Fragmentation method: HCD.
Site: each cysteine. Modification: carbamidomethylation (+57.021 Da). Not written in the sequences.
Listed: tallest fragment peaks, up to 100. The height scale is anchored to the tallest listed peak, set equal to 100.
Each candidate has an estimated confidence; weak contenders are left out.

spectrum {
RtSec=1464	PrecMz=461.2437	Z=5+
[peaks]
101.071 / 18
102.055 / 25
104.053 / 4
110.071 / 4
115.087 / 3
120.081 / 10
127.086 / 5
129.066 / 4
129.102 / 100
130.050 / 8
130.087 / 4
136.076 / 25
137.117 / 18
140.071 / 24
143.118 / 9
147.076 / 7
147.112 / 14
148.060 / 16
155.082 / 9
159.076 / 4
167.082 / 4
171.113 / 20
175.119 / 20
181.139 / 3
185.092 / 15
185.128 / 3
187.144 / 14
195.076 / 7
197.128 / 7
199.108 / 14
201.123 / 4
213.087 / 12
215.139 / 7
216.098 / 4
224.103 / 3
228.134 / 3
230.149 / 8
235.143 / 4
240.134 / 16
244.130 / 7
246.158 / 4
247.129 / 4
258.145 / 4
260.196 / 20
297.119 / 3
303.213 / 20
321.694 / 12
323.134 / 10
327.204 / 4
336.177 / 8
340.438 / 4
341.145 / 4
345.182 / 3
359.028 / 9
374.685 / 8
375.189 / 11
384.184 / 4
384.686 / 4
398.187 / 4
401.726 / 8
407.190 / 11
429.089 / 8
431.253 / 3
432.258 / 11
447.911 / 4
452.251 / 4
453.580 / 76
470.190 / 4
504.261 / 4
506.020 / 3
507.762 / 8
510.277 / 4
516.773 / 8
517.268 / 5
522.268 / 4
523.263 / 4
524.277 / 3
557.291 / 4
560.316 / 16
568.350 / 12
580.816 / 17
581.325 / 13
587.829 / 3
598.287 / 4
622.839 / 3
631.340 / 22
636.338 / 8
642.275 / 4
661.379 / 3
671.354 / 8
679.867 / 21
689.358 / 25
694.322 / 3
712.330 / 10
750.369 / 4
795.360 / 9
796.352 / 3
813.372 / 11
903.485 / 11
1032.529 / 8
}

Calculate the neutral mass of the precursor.
2301.182 Da, from (m/z − 1.00728) × 5.

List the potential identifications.
ETQEKNTLPTKETIEQEKR - high, 99%

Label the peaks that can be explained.
y_11³⁺ at 453.580 | y_5 at 689.358 | a_1 at 102.055 | y_10²⁺ at 631.340 | y_11²⁺ at 679.867 | y_2 at 303.213 | y_1 at 175.119 | immonium Q at 101.071 | y_9²⁺ at 580.816 | y_4 at 560.316 | b_2-H2O at 213.087 | b_7-H2O at 813.372 | b_7-H2O²⁺ at 407.190 | y_7 at 903.485 | y_3 at 432.258 | b_6-H2O at 712.330 | y_8 at 1032.529 | y_5-H2O at 671.354 | y_8²⁺ at 516.773 | y_6²⁺ at 401.726 | y_5-H2O²⁺ at 336.177 | y_8-H2O²⁺ at 507.762 | PTK internal at 327.204 | b_4-H2O at 470.190 | y_7²⁺ at 452.251 | b_3-H2O at 341.145 | PTKET internal at 557.291 | b_5-H2O at 598.287 | y_5²⁺ at 345.182

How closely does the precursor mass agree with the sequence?
The computed m/z is 461.2435; the error is therefore +0.4 ppm.

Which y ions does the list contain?
y1, y2, y3, y4, y5, y6, y7, y8, y9, y10 and y11.

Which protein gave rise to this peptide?
Thymosin beta-10 (TMSB10, P63313), residues 22 to 40.